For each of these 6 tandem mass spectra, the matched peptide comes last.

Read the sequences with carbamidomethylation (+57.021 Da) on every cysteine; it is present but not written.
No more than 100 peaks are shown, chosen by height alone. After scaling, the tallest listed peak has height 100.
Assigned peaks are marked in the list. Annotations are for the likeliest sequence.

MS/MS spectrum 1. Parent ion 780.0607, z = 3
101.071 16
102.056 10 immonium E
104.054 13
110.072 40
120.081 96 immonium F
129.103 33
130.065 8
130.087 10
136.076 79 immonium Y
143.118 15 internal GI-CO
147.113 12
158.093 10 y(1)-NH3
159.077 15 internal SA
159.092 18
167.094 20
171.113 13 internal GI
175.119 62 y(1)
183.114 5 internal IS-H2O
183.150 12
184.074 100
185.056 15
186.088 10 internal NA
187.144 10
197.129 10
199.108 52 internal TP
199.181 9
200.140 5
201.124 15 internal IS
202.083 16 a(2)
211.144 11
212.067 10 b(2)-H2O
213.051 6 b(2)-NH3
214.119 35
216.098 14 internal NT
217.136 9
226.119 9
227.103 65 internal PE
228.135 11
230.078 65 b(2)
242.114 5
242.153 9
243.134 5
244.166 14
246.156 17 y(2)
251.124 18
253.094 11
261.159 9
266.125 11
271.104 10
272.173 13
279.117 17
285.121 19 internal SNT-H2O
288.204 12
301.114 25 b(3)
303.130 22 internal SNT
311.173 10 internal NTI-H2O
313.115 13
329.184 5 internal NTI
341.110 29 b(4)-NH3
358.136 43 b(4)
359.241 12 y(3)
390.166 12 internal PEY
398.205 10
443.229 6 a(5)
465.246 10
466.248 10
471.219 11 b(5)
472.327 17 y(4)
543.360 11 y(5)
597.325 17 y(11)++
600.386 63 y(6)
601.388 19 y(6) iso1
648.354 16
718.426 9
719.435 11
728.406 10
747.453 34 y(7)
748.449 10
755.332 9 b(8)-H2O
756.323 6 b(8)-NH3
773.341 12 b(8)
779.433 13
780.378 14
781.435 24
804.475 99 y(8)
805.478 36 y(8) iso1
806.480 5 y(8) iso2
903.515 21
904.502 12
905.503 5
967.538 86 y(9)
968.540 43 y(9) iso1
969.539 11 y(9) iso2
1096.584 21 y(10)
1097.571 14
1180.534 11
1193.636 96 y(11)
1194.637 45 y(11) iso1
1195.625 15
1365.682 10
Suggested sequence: DNAGISNTISATPEYGFGALLAR
Confidence in the match: 99%
Bond coverage: 16 of 22
Protein: Sulfite reductase [NADPH] subunit beta (cys-4, Q7S8U6)
Precursor neutral mass: 2337.160 Da

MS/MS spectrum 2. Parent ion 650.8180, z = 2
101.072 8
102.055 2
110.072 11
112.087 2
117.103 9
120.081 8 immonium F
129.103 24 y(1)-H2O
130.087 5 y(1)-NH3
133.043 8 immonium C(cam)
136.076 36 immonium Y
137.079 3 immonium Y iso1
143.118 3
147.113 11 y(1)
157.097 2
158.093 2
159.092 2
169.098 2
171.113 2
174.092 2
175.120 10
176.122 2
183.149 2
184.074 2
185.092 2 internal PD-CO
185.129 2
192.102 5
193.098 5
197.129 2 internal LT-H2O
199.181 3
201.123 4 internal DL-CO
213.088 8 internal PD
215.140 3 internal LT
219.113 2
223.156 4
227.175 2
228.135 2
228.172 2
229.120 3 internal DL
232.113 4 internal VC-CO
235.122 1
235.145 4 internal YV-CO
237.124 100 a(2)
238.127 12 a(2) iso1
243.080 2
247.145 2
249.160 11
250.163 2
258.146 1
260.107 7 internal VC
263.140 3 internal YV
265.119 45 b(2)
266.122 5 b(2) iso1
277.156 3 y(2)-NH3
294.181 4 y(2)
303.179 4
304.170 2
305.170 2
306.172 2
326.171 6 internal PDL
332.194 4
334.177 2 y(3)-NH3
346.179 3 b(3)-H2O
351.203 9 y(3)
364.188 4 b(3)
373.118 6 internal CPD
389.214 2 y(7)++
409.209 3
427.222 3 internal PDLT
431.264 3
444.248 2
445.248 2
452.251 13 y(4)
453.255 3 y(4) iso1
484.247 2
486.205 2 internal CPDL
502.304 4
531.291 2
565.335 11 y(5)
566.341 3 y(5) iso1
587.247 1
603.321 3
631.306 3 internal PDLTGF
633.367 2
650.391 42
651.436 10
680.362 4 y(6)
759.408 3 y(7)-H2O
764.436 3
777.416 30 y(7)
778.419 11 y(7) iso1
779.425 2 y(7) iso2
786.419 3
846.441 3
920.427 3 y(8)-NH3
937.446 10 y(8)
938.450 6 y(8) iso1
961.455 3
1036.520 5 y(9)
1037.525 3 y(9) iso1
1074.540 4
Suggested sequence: TYVCPDLTGFK
Confidence in the match: 99%
Bond coverage: 9 of 10
Protein: Large ribosomal subunit protein mL41 (mrpl27, Q7S5W0)
Precursor neutral mass: 1299.621 Da

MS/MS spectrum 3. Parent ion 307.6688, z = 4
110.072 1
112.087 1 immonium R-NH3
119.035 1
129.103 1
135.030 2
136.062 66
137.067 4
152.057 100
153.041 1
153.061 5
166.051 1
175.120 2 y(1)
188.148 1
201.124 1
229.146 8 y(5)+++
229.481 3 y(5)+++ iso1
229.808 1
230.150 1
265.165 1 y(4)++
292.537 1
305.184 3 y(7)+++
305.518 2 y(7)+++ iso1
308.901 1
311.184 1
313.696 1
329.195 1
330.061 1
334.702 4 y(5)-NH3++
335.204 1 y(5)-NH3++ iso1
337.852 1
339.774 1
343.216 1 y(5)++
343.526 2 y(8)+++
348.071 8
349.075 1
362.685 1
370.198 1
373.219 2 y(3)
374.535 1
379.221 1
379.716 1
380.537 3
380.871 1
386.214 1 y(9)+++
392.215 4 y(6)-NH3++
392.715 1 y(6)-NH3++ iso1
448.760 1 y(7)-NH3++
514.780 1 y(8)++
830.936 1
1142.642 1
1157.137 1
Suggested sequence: AQDLDRRPTR
Confidence in the match: 90%
Bond coverage: 7 of 9
Protein: ATP-dependent RNA helicase cyt-19, mitochondrial (cyt-19, Q1K8F7)
Precursor neutral mass: 1226.646 Da

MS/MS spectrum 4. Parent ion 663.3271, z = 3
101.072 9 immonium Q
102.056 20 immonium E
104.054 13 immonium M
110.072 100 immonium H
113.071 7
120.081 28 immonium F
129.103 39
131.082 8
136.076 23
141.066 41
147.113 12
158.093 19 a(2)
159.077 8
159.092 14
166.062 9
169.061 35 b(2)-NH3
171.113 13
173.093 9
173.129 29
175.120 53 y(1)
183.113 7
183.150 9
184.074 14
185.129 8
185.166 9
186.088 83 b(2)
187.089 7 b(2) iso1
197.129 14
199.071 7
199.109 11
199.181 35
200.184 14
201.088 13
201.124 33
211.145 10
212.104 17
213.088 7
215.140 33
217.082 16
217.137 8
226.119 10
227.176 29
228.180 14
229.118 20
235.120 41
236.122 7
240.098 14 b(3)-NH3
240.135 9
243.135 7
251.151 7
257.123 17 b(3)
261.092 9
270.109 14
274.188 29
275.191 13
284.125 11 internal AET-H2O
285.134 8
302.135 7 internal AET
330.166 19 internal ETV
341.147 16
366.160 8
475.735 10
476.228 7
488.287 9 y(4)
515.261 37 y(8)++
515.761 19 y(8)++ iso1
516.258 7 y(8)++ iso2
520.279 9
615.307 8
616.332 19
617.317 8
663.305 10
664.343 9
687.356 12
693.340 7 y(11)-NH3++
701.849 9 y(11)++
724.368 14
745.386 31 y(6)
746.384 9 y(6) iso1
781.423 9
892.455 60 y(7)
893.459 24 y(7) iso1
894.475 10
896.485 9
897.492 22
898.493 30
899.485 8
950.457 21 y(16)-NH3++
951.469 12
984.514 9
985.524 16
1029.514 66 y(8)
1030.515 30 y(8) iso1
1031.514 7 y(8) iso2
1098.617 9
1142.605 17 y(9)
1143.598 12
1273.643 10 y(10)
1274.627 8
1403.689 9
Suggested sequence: ANAETVEMIHFEQAIER
Confidence in the match: 90%
Bond coverage: 10 of 16
Protein: Matrix AAA protease MAP-1 (map-1, Q7RVQ0)
Precursor neutral mass: 1986.959 Da

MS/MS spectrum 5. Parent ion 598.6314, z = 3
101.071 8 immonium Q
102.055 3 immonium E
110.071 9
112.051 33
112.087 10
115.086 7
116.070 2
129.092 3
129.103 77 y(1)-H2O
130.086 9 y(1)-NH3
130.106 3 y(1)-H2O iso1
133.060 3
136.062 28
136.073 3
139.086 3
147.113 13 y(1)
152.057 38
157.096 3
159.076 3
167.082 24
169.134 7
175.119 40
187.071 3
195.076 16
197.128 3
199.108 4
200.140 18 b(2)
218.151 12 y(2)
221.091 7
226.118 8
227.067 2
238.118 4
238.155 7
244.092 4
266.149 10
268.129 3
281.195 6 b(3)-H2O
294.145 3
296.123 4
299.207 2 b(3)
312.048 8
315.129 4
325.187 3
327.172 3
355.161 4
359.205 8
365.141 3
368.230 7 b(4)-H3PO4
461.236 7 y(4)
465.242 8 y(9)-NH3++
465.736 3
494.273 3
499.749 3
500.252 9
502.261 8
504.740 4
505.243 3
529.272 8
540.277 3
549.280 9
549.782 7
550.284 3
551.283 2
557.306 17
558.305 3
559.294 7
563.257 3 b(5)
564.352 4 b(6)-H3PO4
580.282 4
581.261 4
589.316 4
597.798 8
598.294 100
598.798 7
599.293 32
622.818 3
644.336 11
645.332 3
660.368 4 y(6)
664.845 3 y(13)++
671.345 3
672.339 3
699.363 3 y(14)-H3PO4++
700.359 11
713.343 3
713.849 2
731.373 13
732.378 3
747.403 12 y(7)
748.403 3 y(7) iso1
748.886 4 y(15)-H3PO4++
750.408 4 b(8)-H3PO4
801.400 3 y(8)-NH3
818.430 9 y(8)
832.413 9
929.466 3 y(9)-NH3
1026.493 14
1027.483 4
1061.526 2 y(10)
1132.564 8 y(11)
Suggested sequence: AKVS[+79.9663]PVADQASAKNEAK
Confidence in the match: 99%
Bond coverage: 12 of 16
Protein: Bromodomain protein-3 (bdp-3, V5IPQ4)
Precursor neutral mass: 1792.872 Da

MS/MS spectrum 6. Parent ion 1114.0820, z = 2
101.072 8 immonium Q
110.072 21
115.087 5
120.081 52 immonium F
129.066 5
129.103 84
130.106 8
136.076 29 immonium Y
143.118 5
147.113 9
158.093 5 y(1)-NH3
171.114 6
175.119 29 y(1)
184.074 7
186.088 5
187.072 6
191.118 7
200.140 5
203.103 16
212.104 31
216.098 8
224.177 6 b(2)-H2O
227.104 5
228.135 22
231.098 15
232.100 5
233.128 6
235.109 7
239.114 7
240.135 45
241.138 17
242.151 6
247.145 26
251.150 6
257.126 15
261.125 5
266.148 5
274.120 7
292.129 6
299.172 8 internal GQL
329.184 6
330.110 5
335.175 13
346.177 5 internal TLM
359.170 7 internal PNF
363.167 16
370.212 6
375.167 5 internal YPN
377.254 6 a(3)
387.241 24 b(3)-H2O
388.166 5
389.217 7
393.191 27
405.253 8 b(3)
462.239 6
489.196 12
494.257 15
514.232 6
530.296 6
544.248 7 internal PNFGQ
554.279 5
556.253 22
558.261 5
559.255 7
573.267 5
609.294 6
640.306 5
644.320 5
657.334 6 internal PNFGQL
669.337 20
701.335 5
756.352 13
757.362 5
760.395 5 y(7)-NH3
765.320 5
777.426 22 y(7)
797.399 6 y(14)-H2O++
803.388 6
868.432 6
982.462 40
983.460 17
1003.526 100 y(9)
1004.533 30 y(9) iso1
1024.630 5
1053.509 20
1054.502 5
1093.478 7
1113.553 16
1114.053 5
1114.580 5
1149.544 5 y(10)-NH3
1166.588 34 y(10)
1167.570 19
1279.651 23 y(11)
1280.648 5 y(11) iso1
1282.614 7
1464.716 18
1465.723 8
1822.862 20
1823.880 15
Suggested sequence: KLYPNFGQLYPEGTLMLSR
Confidence in the match: 90%
Bond coverage: 6 of 18
Protein: V-type proton ATPase subunit d (vma-6, P53659)
Precursor neutral mass: 2226.149 Da

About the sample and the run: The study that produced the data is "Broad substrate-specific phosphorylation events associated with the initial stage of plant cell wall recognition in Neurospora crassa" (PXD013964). The biological source of the sample is Neurospora crassa. The protein sample was treated with trypsin for digestion. Spectra were acquired on Q Exactive.